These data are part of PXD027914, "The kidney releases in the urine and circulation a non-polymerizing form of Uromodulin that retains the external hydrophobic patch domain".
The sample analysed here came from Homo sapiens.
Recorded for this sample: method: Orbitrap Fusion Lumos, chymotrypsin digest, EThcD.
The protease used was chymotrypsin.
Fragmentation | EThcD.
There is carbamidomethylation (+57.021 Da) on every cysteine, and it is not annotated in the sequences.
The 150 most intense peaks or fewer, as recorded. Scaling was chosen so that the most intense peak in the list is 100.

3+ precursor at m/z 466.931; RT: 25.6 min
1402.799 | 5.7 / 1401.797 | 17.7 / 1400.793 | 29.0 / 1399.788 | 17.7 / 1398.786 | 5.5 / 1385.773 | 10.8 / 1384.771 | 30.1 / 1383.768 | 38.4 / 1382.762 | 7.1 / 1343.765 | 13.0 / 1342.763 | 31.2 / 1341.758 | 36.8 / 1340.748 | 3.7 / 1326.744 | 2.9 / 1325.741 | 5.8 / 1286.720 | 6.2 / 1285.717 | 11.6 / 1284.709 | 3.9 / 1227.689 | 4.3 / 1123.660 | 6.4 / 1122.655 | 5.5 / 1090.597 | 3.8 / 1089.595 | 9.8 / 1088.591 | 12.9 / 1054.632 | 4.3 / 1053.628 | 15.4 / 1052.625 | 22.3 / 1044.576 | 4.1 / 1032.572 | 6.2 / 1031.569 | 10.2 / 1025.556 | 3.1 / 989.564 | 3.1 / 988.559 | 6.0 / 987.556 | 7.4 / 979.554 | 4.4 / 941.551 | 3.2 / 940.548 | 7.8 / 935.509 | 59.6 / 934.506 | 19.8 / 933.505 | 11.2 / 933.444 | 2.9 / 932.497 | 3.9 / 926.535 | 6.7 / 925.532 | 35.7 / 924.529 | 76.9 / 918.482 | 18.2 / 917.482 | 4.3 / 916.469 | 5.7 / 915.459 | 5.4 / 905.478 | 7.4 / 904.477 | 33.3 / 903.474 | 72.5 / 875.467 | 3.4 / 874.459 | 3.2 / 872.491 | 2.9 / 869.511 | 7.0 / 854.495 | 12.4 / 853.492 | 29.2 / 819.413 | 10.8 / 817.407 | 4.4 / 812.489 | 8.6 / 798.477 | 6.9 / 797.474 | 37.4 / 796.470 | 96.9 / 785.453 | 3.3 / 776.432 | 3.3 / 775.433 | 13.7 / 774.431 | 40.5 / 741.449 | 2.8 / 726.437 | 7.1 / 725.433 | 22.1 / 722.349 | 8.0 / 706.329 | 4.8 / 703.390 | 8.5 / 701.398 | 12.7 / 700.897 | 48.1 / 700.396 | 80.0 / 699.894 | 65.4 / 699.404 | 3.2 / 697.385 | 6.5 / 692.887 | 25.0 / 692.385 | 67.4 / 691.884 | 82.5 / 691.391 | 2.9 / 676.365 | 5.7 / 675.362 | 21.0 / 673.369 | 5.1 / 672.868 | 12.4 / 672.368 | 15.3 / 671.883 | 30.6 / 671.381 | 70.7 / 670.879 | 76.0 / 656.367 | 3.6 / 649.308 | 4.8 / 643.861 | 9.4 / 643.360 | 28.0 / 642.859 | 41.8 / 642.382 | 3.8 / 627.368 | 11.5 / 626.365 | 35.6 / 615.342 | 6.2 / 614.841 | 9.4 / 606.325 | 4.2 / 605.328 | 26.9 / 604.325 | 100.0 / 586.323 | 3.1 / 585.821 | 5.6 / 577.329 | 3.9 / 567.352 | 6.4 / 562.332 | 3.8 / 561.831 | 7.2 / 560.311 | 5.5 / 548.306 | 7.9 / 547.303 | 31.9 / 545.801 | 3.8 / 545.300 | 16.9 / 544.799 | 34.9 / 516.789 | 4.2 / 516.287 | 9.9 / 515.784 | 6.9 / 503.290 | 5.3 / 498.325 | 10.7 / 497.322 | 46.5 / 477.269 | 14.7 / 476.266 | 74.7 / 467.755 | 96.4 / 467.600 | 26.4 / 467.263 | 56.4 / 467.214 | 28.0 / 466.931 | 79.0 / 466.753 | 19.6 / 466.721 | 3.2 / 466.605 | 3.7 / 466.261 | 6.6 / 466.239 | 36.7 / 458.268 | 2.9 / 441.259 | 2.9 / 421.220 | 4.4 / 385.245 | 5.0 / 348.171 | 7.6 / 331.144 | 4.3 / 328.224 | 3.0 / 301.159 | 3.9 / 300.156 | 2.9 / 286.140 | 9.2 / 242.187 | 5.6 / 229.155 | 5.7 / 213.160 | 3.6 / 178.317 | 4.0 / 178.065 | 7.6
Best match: AVCKAGAVEKGVPL, probability 0.99
Monoisotopic mass: 1397.7701 Da; Bond coverage: 13 of 13; Protein match: Alpha-enolase (ENO1, P06733); Protein positions: 117-130; Species: Homo sapiens; Residues whose order the peaks leave open: none
Explained peaks:
229.155: y2
300.156: int AVE
328.224: y3
331.144: b3
348.171: c3
385.245: y4
466.931: precursor+++
467.263: precursor+++ M+1
467.600: precursor+++ M+2
476.266: c4
477.269: c4 M+1
497.322: z5
498.325: z5 M+1
516.287: c10++
516.789: c10++ M+1
544.799: c11++
545.300: c11++ M+1
545.801: c11++ M+2
547.303: c5
548.306: c5 M+1
585.821: b12++
586.323: b12++ M+1
604.325: c6
605.328: c6 M+1
614.841: y12++
615.342: y12++ M+1
626.365: z6
627.368: z6+H
642.382: y6
642.859: c13++
643.360: c13++ M+1
643.861: c13++ M+2
656.367: z13++
699.894: precursor++
700.396: precursor++ M+1
700.897: precursor++ M+2
701.398: precursor++ M+3
725.433: z7
726.437: z7+H
741.449: y7
774.431: c8
775.433: c8 M+1
776.432: c8 M+2
796.470: z8
797.474: z8+H
798.477: z8+H M+1
812.489: y8
853.492: z9
854.495: z9+H
869.511: y9
903.474: c9
904.477: c9 M+1
905.478: c9 M+2
924.529: z10
925.532: z10+H
926.535: z10+H M+1
940.548: y10
941.551: y10 M+1
1031.569: c10
1032.572: c10 M+1
1052.625: z11
1053.628: z11+H
1054.632: z11+H M+1
1088.591: c11
1089.595: c11 M+1
1090.597: c11 M+2
1284.709: c13
1398.786: precursor